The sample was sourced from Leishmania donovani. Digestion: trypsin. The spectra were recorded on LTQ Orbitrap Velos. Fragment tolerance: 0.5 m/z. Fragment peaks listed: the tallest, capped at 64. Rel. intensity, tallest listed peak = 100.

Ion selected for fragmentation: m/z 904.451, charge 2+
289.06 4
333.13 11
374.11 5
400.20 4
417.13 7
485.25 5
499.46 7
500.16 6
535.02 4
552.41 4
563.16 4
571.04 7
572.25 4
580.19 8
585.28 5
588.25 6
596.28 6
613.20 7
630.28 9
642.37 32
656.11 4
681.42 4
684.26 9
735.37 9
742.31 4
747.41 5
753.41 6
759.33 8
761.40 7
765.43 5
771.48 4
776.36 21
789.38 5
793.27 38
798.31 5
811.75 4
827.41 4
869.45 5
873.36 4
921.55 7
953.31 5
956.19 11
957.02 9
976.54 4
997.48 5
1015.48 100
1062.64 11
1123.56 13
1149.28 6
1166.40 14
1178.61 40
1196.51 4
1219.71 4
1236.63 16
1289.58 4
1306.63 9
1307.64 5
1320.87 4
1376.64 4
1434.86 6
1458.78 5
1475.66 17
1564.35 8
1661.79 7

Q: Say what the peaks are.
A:
333.13: y2
642.37: y5
771.48: y6
1015.48: y8
1178.61: y9
1306.63: y10
374.11: b3
630.28: b5
793.27: b6
1166.40: b9
1376.64: b11
1475.66: b12
1661.79: b13
753.41: y6-H2O
997.48: y8-H2O
1289.58: y10-NH3
485.25: b4-NH3
613.20: b5-NH3
776.36: b6-NH3
873.36: b7-NH3
1458.78: b12-NH3
765.43: a6
1307.64: y10 iso1

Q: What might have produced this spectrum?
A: {"NVC[Carbamidomethyl]QQYPFEPLVWK": "almost certain"}

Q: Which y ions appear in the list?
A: y2, y5, y6, y8, y9 and y10.

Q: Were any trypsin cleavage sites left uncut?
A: None were missed.

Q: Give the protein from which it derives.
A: aspartate--tRNA ligase (CGC21_35050, A0A3Q8IHQ2), residues 343 to 356; number of other genes with the same peptide: 1.